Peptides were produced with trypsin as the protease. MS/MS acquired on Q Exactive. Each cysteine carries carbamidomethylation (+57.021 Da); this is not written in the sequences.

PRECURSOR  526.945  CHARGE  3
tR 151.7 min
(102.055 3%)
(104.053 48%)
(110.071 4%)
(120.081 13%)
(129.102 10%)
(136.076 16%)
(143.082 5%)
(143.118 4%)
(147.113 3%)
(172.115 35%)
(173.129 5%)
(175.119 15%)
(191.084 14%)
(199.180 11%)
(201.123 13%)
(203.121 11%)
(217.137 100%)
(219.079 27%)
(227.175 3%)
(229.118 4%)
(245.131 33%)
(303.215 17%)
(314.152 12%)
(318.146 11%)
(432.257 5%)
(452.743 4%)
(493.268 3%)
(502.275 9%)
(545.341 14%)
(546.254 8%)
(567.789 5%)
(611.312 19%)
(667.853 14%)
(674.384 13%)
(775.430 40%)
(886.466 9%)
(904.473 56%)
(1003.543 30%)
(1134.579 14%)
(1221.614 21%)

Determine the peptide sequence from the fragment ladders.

At charge 3+, a precursor m/z of 526.945 gives a neutral mass of 1577.813 Da.

Start at 19.018 (water plus a proton) and follow the y series from the C-terminus:
y1 175.119: +156.101 = R
y2 303.215: +128.096 = K
y3 432.257: +129.042 = E
y4 545.341: +113.084 = L/I
y5 674.384: +129.043 = E
y6 775.430: +101.046 = T
y7 904.473: +129.043 = E
y8 1003.543: +99.070 = V
y10 1221.614: +218.071 = a gap that could be A + M(+15.99), or M + S
Subtracting the last y ion from MH+: 357.21 = a stretch of undetermined residues

That gives <gap 357.21><gap 218.071>VETELEKR; these steps do not settle the rest. Each L may be isoleucine.

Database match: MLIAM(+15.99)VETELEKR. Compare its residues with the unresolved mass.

357.21 = MLI (calculated 357.209)
218.071 = AM(+15.99) (calculated 218.073)
Total: 1577.816 Da calculated, 1577.813 Da from the precursor.

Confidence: 0.99
Fragment assignments: 217.137 a2, 904.473 y7, 104.053 imm M, 775.430 y6, 245.131 b2, 1003.543 y8, 219.079 int. AM(+15.99), 1221.614 y10, 611.312 y10^2, 303.215 y2, 175.119 y1, 191.084 int. AM(+15.99)-CO, 545.341 y4, 667.853 y11^2, 674.384 y5, 201.123 int. VE-CO, 199.180 int. LI-CO, 318.146 int. AM(+15.99)V, 886.466 y7-H2O, 502.275 y8^2, 432.257 y3, 229.118 int. VE, 452.743 y7^2, 102.055 imm E, 493.268 y8-H2O^2, 227.175 int. LI